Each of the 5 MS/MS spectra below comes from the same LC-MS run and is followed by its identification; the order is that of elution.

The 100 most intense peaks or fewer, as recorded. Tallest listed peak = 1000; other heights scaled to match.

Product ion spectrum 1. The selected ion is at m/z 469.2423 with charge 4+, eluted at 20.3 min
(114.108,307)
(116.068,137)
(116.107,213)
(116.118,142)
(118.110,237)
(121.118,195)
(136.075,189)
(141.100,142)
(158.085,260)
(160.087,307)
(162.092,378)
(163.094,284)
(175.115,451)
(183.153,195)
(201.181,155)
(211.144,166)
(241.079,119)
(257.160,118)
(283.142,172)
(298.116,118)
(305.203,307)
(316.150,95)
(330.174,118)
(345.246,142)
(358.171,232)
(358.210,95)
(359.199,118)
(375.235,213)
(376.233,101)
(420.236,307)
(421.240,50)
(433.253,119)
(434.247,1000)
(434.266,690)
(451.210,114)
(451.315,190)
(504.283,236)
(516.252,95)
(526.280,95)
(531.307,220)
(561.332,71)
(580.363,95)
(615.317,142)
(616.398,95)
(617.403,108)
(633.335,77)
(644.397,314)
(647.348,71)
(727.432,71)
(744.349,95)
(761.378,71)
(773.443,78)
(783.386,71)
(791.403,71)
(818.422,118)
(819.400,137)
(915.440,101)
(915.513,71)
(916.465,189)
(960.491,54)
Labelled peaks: reporter ion 114.108, reporter ion 116.107, reporter ion 116.118, reporter ion 118.110, reporter ion 121.118, y2-NH3 257.160, y3-NH3 358.210, y3 375.235, b1 434.247, y4 504.283, b2 531.307, y5-H2O 615.317, a3 616.398, b3 644.397, b4-CH4SO 727.432, y6-NH3 744.349, y6 761.378, y8 915.440
Call: (+304.21)-EPIM(+15.99)PAPGQEETVR (very high)

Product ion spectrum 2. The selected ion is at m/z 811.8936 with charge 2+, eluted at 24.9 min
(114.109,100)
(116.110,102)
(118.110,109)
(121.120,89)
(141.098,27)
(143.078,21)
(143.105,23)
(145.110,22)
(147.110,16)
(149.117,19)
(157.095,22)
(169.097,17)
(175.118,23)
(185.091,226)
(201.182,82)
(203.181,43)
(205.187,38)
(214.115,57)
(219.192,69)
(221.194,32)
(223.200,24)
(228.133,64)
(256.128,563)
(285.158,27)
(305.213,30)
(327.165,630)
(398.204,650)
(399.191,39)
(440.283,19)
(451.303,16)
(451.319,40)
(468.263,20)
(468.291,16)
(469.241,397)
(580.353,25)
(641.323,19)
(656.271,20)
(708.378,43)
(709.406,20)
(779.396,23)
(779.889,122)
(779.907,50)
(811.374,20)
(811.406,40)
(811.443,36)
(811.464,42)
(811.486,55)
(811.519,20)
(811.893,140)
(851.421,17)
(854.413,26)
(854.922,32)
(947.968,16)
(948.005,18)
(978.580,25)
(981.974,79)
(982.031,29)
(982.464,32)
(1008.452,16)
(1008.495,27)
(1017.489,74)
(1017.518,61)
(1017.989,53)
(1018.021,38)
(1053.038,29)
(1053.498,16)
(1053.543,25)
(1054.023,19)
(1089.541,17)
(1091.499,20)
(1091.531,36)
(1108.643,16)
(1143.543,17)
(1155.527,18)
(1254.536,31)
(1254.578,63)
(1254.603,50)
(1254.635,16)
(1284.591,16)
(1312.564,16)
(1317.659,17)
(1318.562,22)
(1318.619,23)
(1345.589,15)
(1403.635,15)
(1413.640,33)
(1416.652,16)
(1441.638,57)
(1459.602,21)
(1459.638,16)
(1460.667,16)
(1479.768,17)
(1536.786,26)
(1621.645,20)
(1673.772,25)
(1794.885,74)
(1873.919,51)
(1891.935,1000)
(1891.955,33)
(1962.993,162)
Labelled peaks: reporter ion 114.109, reporter ion 116.110, reporter ion 118.110, reporter ion 121.120, y1 175.118, cleaved tag 305.213, a1 440.283, y5 708.378, p-CH4SO++ 779.889, p++ 811.893, b5-CH4SO 851.421, y9 1155.527, b8-NH3 1318.562
Call: (+304.21)-YM(+15.99)GQDYEQLR (high)

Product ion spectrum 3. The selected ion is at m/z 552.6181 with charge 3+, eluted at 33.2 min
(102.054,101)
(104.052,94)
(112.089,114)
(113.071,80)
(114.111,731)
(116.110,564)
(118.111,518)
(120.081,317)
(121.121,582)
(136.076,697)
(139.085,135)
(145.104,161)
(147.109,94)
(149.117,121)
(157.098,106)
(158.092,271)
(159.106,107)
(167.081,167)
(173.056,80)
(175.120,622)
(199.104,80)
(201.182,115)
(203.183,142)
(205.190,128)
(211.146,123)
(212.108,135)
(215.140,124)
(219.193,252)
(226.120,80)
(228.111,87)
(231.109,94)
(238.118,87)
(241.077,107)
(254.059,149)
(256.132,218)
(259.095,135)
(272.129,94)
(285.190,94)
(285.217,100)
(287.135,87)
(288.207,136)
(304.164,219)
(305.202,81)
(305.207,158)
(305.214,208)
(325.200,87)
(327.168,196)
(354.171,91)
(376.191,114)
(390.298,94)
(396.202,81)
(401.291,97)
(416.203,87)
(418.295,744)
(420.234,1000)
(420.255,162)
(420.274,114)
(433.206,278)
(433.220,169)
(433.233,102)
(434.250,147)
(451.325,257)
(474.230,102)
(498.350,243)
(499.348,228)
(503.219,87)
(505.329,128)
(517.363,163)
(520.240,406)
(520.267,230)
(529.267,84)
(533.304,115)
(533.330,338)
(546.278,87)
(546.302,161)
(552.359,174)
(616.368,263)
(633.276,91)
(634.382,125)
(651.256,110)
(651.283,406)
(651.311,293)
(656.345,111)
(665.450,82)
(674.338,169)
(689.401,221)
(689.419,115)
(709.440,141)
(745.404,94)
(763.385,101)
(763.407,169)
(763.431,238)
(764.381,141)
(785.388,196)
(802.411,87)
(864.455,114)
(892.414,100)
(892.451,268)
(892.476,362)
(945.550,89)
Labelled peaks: immonium E 102.054, immonium M 104.052, reporter ion 114.111, reporter ion 116.110, reporter ion 118.111, reporter ion 121.121, y1-NH3 158.092, y1 175.120, y4 376.191, b1 420.234, y5 433.220, y6-NH3 503.219, a2 505.329, y6 520.240, b2 533.330, b3-H2O 616.368, y7-H2O 633.276, b3 634.382, y7 651.283, b4-H2O 745.404, b4 763.407, y8 764.381, a5 864.455, b5 892.451
Call: (+304.21)-DITEEIMSGGGSR (very high)

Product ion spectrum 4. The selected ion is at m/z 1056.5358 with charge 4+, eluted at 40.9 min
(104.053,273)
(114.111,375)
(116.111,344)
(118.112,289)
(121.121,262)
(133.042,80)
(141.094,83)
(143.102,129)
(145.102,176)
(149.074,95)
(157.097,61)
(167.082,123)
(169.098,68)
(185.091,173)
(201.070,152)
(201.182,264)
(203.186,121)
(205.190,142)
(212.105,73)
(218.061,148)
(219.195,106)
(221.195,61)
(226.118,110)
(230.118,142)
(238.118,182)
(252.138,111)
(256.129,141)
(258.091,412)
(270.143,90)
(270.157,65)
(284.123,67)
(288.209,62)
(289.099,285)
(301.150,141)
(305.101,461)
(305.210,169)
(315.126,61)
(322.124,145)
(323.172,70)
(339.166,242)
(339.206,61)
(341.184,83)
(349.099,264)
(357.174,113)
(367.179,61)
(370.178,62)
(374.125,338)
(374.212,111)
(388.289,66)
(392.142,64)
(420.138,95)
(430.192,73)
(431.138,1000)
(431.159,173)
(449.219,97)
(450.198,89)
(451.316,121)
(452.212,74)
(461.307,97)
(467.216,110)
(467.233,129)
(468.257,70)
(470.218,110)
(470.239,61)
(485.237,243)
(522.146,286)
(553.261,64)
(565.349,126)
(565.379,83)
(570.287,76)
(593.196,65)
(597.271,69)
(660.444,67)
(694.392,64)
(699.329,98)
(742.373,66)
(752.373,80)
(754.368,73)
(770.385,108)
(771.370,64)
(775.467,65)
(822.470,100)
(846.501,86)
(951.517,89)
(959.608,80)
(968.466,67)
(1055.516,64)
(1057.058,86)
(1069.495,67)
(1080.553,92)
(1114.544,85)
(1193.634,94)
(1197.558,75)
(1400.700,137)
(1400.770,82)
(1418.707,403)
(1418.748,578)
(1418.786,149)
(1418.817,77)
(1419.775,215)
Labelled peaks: immonium M 104.053, reporter ion 114.111, reporter ion 116.111, reporter ion 118.112, reporter ion 121.121, immonium C(cam) 133.042, b2 305.101, y1 451.316, b4 522.146, b5 593.196, y3 694.392, y4 822.470, y5 951.517, y6 1080.553, y7 1193.634, y9 1418.748
Call: (+42.01)-MMC(+57.02)GAPSATQPATAETQAIADQVK(+304.21)PQLEEQENK(+304.21) (high)

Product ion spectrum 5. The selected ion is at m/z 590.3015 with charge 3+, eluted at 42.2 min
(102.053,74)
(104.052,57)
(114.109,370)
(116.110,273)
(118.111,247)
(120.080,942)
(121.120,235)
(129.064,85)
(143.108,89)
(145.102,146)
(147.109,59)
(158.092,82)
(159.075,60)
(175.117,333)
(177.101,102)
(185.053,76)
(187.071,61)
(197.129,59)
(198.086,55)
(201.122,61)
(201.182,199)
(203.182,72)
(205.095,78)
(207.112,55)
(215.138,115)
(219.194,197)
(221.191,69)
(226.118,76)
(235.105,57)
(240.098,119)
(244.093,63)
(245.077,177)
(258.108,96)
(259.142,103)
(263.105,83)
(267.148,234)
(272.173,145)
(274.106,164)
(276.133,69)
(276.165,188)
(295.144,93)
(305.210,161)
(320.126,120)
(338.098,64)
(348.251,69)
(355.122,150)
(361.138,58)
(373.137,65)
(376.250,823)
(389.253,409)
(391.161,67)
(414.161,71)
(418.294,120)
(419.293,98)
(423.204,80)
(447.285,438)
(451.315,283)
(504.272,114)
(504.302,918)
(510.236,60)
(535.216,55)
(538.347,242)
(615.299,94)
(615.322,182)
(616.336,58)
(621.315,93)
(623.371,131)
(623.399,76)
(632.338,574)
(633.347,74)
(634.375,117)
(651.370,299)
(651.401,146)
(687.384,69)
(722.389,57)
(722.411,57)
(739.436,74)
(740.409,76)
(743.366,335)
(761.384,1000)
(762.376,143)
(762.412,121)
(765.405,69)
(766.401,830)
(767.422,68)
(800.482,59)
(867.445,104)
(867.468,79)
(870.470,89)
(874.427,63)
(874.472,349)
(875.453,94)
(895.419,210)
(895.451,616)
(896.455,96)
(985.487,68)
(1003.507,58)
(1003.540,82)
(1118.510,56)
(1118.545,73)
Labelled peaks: reporter ion 114.109, reporter ion 116.110, reporter ion 118.111, reporter ion 121.120, y1-NH3 158.092, y1 175.117, internal GF-CO 177.101, internal LT-H2O 197.129, internal GF 205.095, internal LT 215.138, internal EQ-H2O 240.098, internal QD 244.093, internal DE 245.077, internal EQ 258.108, y2-NH3 259.142, internal AGF 276.133, y2 276.165, cleaved tag 305.210, internal GFD 320.126, a1 348.251, internal EQD-H2O 355.122, internal EQD 373.137, b1 376.250, y3 389.253, internal AGFD 391.161, b2 447.285, y4 504.272, b3 504.302, y5-NH3 615.299, y5 632.338, y5 M+1 633.347, b4 651.370, y6-H2O 743.366, y6 761.384, b5 766.401, a6 867.445, y7 874.472, b6 895.451, b6 M+1 896.455, y8-H2O 985.487, y8 1003.507, y9 1118.545
Call: (+304.21)-AAGFDEIEQDLTR (very high)

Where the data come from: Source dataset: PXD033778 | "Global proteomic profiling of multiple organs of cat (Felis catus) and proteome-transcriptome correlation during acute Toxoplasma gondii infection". The sample derives from Felis catus. Digest: trypsin. The instrument used was TripleTOF 5600.